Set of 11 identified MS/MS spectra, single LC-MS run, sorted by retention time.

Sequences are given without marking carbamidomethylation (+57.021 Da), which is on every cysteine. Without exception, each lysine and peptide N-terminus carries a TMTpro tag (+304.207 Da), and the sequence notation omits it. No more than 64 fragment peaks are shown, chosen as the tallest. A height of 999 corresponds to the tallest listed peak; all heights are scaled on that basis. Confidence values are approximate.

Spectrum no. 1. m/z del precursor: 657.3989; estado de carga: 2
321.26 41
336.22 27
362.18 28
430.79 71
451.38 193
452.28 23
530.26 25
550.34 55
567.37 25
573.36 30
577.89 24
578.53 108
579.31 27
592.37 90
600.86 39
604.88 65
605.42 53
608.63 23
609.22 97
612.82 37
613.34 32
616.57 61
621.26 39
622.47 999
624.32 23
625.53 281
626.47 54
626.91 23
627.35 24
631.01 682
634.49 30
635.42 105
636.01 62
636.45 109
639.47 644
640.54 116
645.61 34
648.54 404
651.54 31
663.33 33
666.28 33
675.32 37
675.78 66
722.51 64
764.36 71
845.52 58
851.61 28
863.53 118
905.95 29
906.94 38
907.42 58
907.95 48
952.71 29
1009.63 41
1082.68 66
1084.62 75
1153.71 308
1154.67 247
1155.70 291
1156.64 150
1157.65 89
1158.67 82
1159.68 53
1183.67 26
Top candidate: GTEATVK
Estimated confidence: 0.90
Fragment annotation: {"451.38": "y1", "550.34": "y2", "651.54": "y3", "722.51": "y4", "851.61": "y5", "952.71": "y6", "362.18": "b1", "592.37": "b3", "663.33": "b4", "764.36": "b5", "863.53": "b6", "634.49": "y3-17", "845.52": "b6-18", "635.42": "a4", "648.54": "precursor-18^2", "452.28": "y1 isotope"}

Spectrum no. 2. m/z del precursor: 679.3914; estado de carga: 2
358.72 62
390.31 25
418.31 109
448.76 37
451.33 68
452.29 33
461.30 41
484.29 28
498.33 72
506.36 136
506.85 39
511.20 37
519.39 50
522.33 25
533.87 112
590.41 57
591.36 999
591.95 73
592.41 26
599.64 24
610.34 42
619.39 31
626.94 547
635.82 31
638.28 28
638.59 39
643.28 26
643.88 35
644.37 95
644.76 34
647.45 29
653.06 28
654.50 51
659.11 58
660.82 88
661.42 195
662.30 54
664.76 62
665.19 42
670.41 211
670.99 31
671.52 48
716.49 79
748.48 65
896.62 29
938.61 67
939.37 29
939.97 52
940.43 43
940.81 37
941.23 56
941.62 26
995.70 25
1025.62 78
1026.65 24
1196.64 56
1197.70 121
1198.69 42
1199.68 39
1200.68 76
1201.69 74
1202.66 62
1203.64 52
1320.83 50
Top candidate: RPLPQVADAS
Estimated confidence: 0.99
Fragment annotation: {"590.41": "y6", "461.30": "b1", "896.62": "b5", "995.70": "b6", "533.87": "b7^2", "591.36": "b8^2", "626.94": "b9^2", "654.50": "b3-17", "670.41": "precursor-18^2"}

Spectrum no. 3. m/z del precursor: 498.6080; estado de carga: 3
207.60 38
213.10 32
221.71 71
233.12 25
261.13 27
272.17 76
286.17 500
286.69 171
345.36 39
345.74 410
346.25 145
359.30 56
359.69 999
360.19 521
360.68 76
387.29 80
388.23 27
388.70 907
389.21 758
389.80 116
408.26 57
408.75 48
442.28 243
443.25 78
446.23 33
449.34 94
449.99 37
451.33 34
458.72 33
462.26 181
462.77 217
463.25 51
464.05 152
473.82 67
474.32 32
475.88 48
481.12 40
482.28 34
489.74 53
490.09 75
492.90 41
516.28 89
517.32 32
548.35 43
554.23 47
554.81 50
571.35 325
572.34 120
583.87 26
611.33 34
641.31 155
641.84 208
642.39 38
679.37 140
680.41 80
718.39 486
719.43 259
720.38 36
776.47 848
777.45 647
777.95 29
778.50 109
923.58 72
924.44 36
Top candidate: HEFPYEIVR
Estimated confidence: 0.99
Fragment annotation: {"387.29": "y3", "516.28": "y4", "679.37": "y5", "776.47": "y6", "388.70": "y6^2", "923.58": "y7", "462.26": "y7^2", "442.28": "b1", "571.35": "b2", "286.17": "b2^2", "718.39": "b3", "359.69": "b3^2", "408.26": "b4^2", "489.74": "b5^2", "388.23": "y3 isotope", "443.25": "b1 isotope", "517.32": "y4 isotope", "572.34": "b2 isotope", "680.41": "y5 isotope", "719.43": "b3 isotope", "924.44": "y7 isotope"}

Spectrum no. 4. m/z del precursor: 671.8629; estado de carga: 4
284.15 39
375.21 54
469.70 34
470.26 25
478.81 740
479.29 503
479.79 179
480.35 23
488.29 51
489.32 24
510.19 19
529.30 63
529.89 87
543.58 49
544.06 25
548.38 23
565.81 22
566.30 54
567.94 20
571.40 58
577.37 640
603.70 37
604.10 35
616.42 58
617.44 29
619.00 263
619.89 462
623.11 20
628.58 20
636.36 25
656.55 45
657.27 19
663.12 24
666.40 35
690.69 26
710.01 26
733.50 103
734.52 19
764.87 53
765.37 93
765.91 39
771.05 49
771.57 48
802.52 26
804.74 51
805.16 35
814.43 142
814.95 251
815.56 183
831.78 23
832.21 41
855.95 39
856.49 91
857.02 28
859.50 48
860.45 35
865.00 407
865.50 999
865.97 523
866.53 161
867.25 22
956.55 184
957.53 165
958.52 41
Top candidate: ARPLPYQPDADVTPGEGGALTVR
Estimated confidence: 0.90
Fragment annotation: {"375.21": "y3", "488.29": "y4", "616.42": "y6", "802.52": "y8", "859.50": "y9", "956.55": "y10", "478.81": "y10^2", "529.30": "y11^2", "636.36": "y13^2", "765.37": "b11^2", "814.43": "b12^2", "865.00": "b13^2", "617.44": "y6 isotope"}

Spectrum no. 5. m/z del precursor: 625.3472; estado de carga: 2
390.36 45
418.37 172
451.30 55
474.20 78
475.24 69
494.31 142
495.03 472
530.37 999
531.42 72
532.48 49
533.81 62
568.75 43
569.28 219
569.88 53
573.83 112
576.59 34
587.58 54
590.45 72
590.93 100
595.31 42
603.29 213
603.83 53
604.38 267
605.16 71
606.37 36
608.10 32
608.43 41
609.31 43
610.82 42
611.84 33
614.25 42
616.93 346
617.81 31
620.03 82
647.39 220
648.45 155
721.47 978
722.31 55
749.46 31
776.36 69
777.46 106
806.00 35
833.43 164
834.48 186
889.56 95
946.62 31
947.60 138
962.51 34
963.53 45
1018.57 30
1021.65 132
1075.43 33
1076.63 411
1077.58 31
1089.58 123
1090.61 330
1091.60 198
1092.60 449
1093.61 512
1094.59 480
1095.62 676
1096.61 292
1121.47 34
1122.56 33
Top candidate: GVADEWLR
Estimated confidence: 0.90
Fragment annotation: {"474.20": "y3", "603.29": "y4", "647.39": "b4", "776.36": "b5", "962.51": "b6", "1075.43": "b7"}

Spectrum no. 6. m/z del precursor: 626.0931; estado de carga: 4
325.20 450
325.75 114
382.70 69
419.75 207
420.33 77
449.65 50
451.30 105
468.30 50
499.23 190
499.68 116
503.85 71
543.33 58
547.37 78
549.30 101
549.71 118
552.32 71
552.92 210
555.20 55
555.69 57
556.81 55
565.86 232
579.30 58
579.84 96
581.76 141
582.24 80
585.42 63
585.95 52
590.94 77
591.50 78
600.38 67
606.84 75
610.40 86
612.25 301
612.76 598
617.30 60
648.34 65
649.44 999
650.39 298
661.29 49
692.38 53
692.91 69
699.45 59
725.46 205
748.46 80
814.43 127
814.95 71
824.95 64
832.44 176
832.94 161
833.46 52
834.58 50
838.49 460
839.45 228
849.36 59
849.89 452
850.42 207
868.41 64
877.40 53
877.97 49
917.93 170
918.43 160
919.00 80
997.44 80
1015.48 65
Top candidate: AYGELPASSGGWSVSVPTK
Estimated confidence: 0.90
Fragment annotation: {"451.30": "y1", "552.32": "y2", "649.44": "y3", "325.20": "y3^2", "832.44": "y14^2", "725.46": "b4", "838.49": "b5", "590.94": "b9^2", "610.40": "b10-18^2", "748.46": "y4 or y12^2", "650.39": "y3 isotope", "839.45": "b5 isotope"}

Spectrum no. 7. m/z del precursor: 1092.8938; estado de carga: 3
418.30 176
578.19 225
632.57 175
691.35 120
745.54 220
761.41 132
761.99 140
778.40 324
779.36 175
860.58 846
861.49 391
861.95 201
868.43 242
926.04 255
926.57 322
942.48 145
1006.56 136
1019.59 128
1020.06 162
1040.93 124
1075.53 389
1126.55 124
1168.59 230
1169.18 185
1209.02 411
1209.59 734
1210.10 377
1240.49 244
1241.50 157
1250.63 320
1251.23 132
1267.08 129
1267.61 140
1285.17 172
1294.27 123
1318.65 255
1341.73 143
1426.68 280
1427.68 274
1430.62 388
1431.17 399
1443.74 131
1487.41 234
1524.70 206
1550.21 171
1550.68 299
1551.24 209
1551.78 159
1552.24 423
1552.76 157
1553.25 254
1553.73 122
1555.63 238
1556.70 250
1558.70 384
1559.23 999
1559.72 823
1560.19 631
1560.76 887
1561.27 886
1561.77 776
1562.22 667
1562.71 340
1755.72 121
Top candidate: LTLIDNDKAEEWNNAYSLWCGR
Estimated confidence: 0.99
Fragment annotation: {"578.19": "y4", "691.35": "y5", "778.40": "y6", "1126.55": "y9", "1240.49": "y10", "1426.68": "y11", "1555.63": "y12", "1755.72": "y14", "1209.02": "y17^2", "1430.62": "y21^2", "418.30": "b1", "632.57": "b3", "745.54": "b4", "860.58": "b5", "861.95": "b10^2", "926.04": "b11^2", "1168.59": "b15^2", "1250.63": "b16^2", "1443.74": "b19^2", "1552.24": "b21^2", "761.41": "y6-17 or b8^2", "779.36": "y6 isotope", "861.49": "b5 isotope", "1241.50": "y10 isotope", "1427.68": "y11 isotope", "1556.70": "y12 isotope"}

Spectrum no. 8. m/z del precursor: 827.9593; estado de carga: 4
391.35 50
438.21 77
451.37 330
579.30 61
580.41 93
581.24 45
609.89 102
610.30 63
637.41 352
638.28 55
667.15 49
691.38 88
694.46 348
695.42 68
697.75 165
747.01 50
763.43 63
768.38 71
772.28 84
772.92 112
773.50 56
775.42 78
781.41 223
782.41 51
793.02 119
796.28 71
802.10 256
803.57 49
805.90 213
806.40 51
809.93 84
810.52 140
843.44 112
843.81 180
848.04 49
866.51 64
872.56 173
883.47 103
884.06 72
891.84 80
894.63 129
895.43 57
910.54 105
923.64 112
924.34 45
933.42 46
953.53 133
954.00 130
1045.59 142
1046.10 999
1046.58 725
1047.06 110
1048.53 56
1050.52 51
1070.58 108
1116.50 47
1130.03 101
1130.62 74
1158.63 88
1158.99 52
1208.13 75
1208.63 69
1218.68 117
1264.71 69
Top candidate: TLGSFLFSGDDVDKPAGVLSGGEK
Estimated confidence: 0.99
Fragment annotation: {"451.37": "y1", "580.41": "y2", "637.41": "y3", "694.46": "y4", "781.41": "y5", "391.35": "y5^2", "894.63": "y6", "1050.52": "y8", "1218.68": "y10", "609.89": "y10^2", "883.47": "y12^2", "810.52": "b5", "923.64": "b6", "1070.58": "b7", "1046.10": "b14^2", "1130.03": "b16^2", "1158.63": "b17^2", "1208.13": "b18^2", "1264.71": "b19^2", "581.24": "y2 isotope", "638.28": "y3 isotope", "695.42": "y4 isotope", "782.41": "y5 isotope", "895.43": "y6 isotope"}

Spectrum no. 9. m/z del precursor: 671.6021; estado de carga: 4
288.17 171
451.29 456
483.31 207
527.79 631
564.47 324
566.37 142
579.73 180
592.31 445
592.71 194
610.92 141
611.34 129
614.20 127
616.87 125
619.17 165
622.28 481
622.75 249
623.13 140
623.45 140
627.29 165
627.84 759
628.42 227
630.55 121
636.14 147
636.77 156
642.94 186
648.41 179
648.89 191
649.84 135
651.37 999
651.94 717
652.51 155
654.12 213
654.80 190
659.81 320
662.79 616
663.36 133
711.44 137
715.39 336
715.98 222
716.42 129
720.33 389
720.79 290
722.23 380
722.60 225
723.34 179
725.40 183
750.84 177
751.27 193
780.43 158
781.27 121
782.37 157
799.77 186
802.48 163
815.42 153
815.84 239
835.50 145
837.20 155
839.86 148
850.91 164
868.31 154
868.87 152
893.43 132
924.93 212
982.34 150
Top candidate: ADLESYAEAQGPAAGLLAYEALR
Estimated confidence: 0.90
Fragment annotation: {"288.17": "y2", "651.37": "y5", "722.23": "y6", "835.50": "y7", "715.39": "y14^2", "751.27": "y15^2", "815.42": "y16^2", "850.91": "y17^2", "720.33": "b11^2", "839.86": "b14^2", "924.93": "b16^2", "802.48": "b5-18"}

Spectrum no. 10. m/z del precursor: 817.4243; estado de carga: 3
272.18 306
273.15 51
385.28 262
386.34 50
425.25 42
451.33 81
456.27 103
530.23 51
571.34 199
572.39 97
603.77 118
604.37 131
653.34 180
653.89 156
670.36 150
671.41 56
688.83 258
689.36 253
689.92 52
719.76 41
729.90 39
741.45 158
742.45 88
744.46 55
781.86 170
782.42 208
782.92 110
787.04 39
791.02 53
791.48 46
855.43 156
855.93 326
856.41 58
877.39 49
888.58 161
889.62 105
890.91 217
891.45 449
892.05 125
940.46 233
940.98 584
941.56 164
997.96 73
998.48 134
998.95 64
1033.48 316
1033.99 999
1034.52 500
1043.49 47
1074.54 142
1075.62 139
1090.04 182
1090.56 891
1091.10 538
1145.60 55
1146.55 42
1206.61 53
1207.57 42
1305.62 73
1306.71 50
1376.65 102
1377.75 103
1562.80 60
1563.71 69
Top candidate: VNDDESLEVAWFAVDALPR
Estimated confidence: 0.90
Fragment annotation: {"272.18": "y2", "385.28": "y3", "456.27": "y4", "571.34": "y5", "670.36": "y6", "741.45": "y7", "888.58": "y8", "1074.54": "y9", "1145.60": "y10", "877.39": "b5", "1206.61": "b8", "603.77": "b8^2", "1305.62": "b9", "1376.65": "b10", "688.83": "b10^2", "1562.80": "b11", "781.86": "b11^2", "855.43": "b12^2", "890.91": "b13^2", "940.46": "b14^2", "998.48": "b15^2", "1033.99": "b16^2", "1090.04": "b17^2", "653.34": "b9^2 or y6-17", "386.34": "y3 isotope", "572.39": "y5 isotope", "671.41": "y6 isotope", "742.45": "y7 isotope", "889.62": "y8 isotope", "1146.55": "y10 isotope", "1207.57": "b8 isotope", "1306.71": "b9 isotope", "1377.75": "b10 isotope", "1563.71": "b11 isotope"}

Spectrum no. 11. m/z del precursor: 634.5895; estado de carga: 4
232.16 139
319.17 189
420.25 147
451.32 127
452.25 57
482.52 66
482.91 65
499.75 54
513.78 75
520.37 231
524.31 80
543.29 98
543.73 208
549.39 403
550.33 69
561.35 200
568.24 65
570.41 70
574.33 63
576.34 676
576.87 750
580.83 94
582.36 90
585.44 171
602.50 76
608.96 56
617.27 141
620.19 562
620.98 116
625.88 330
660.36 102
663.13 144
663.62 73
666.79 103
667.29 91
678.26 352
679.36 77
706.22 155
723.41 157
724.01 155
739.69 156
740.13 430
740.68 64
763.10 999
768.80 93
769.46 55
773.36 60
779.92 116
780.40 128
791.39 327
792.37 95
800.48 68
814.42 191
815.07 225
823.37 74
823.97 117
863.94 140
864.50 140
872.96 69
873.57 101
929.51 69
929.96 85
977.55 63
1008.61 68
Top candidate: HAYGNTVLGDLLSVLEETSGR
Estimated confidence: 0.99
Fragment annotation: {"232.16": "y2", "319.17": "y3", "420.25": "y4", "549.39": "y5", "678.26": "y6", "791.39": "y7", "977.55": "y9", "602.50": "y11^2", "524.31": "b7^2", "580.83": "b8^2", "666.79": "b10^2", "723.41": "b11^2", "780.40": "b12^2", "823.37": "b13^2", "872.96": "b14^2", "929.51": "b15^2", "773.36": "y7-18", "814.42": "b13-18^2", "863.94": "b14-18^2", "550.33": "y5 isotope", "792.37": "y7 isotope"}

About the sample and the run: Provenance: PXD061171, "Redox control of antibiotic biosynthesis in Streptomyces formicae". Origin (species): Streptomyces formicae. Biomass from SFM agar (5 days, cellophane) lysed in SDS, chloroform/methanol precipitation, trypsin digestion in SDC, TMT16plex labelling, pooled, high-pH reversed-phase fractionation, LC-MS/MS on Orbitrap Eclipse. Recorded for this sample: material: whole-cell biomass; medium: SFM agar; time: 5 days growth. The proteins were cleaved with trypsin. The instrument was Orbitrap Eclipse, and the fragmentation method was CID. Fragment tolerance: 0.5 m/z.